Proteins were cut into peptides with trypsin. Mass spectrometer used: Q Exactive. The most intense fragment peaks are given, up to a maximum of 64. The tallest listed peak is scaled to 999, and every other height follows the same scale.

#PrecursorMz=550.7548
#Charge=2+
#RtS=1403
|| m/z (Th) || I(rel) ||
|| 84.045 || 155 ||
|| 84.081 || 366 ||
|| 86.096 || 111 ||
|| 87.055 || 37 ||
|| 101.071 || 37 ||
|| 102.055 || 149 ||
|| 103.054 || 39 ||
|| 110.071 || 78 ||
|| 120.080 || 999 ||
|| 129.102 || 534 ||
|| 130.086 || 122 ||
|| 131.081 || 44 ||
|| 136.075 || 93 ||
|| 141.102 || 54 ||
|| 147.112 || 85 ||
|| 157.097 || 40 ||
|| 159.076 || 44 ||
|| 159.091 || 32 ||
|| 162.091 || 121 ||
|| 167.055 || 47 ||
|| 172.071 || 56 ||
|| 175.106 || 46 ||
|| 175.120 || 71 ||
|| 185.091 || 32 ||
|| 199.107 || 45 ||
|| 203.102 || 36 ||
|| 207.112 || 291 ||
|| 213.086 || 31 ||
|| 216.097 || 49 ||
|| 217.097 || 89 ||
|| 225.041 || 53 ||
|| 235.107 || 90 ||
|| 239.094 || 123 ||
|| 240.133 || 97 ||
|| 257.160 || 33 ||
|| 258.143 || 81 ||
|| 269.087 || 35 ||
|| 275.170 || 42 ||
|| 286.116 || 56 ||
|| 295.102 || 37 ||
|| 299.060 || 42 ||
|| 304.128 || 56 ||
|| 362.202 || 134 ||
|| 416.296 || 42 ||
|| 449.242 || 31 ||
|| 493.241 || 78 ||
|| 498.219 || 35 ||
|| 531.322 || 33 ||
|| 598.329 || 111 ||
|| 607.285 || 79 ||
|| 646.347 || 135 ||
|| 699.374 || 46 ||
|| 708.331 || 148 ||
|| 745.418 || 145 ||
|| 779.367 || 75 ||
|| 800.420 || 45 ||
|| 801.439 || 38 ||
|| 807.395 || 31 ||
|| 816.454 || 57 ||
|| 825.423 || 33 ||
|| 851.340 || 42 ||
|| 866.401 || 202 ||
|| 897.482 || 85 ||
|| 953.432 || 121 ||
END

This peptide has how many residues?
10 residues in total.

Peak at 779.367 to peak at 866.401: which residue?
The gap is 87.034, which matches serine (S), residue mass 87.032.

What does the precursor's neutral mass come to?
(m/z − 1.00728) × 2 = 1099.495 Da.

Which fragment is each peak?
mz,ion
147.112,y1 +K
275.170,y2 +Q
362.202,y3 +S
493.241,y4 +M
607.285,y5 +N
708.331,y6 +T
779.367,y7 +A
866.401,y8 +S
953.432,y9 +S
235.107,b2 +FS
129.102,y1-H2O
130.086,y1-NH3
257.160,y2-H2O
258.143,y2-NH3
217.097,b2-H2O
304.128,b3-H2O
207.112,a2
131.081,internal SA-CO
159.076,internal SA
216.097,internal TN
84.045,imm Q-NH3
84.081,imm K-NH3
87.055,imm N
101.071,imm Q
120.080,imm F

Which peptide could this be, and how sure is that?
FSSATNMSQK
Confidence: near certain
Other contenders: none close